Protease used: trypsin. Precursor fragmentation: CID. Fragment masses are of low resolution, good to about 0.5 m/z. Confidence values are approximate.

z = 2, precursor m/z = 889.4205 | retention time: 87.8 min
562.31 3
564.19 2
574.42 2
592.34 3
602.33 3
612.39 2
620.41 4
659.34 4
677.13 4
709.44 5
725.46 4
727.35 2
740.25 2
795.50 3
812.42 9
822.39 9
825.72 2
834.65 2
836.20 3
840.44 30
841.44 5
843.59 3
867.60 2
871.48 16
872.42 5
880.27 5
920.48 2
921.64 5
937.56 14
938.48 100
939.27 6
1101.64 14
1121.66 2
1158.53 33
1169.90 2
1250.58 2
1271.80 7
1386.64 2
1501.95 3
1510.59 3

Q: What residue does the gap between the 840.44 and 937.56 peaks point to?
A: The difference is 97.12, which corresponds to proline (P), residue mass 97.05.

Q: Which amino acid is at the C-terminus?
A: Lysine [K].

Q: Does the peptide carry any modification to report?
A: Yes. To report: a heavy SILAC label on K15.

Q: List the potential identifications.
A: LYDDLGYPTNENDLK[+8.0142] (99%)

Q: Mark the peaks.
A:
740.25 → y(6)
938.48 → y(8)
1101.64 → y(9)
1158.53 → y(10)
1271.80 → y(11)
1386.64 → y(12)
620.41 → b(5)
840.44 → b(7)
937.56 → b(8)
1510.59 → b(13)
921.64 → y(8)-NH3
602.33 → b(5)-H2O
659.34 → b(6)-H2O
822.39 → b(7)-H2O
592.34 → a(5)
812.42 → a(7)

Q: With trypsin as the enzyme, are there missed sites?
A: No.

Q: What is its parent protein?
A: Acetyltransferase, GNAT family protein (NWMN_1933, A0A0H3KHU0), residues 25 to 39.

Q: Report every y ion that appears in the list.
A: y6, y8, y9, y10, y11 and y12.

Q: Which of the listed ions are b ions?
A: b5, b7, b8 and b13.